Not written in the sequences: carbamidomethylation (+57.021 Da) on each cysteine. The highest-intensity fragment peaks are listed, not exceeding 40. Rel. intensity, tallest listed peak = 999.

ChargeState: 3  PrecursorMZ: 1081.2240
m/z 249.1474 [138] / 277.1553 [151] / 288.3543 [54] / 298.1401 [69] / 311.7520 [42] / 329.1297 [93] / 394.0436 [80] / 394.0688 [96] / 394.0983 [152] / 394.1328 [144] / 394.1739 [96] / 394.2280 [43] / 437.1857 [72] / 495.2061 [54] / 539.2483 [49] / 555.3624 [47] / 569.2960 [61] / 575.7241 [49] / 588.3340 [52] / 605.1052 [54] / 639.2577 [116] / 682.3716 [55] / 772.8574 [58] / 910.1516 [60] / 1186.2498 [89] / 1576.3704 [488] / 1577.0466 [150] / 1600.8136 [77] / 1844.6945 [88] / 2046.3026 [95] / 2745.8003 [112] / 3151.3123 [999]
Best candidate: IYCPAETAVLLASYQYLIRNEANGPSTVK (uncertain)
Measured neutral mass: 3240.650 Da
Identified fragments: 588.3340 is y6; 277.1553 is b2; 437.1857 is b3

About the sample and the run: Species: Schistosoma mansoni. Sample conditions: material: esophageal fragment; time: adult, 45 days after mouse infection. Digestion protease: trypsin.